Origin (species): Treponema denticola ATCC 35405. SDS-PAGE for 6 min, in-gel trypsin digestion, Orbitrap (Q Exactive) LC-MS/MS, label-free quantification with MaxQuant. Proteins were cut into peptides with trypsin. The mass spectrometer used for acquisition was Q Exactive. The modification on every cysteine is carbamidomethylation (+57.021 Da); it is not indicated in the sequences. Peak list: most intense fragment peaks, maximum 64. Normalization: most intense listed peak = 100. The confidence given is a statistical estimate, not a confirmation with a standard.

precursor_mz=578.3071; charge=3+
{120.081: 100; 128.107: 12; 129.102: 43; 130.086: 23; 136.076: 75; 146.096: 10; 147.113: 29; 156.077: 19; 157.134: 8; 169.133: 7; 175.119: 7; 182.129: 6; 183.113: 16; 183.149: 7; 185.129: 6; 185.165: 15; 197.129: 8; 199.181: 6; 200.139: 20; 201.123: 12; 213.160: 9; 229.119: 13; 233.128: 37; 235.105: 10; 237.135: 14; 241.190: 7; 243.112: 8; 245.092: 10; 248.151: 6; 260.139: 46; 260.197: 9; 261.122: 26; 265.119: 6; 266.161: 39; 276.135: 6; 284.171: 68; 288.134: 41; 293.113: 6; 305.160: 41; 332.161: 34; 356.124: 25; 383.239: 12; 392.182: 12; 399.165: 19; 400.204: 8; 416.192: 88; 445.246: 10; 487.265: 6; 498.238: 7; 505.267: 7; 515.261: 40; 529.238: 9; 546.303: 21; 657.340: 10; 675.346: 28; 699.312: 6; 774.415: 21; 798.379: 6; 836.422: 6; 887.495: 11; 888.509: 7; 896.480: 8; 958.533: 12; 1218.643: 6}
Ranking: {"(+26.02)-NFQVPYALVEYVHK": "moderate, 80%", "anything else": "very weak, 20%"}
Peak identities: 120.081 [immonium F]; 129.102 [y1-H2O]; 130.086 [y1-NH3]; 136.076 [immonium Y]; 147.113 [y1]; 157.134 [int. AL-CO]; 169.133 [int. VP-CO]; 185.129 [int. AL]; 185.165 [int. LV-CO]; 197.129 [int. VP]; 201.123 [int. VE-CO]; 213.160 [int. LV]; 229.119 [int. VE]; 233.128 [int. PY-CO]; 235.105 [int. YA]; 237.135 [int. VH]; 260.139 [a2]; 261.122 [int. PY]; 265.119 [int. EY-CO]; 266.161 [y2-H2O]; 276.135 [int. FQ]; 284.171 [y2]; 288.134 [b2]; 293.113 [int. EY]; 332.161 [int. PYA]; 383.239 [y3]; 392.182 [int. VEY]; 399.165 [b3-NH3]; 416.192 [b3]; 445.246 [int. PYAL]; 487.265 [a4]; 498.238 [b4-NH3]; 505.267 [int. LVEY]; 515.261 [b4]; 529.238 [int. EYVH]; 546.303 [y4]; 657.340 [y5-H2O]; 675.346 [y5]; 774.415 [y6]; 887.495 [y7]; 958.533 [y8]; 1218.643 [y10]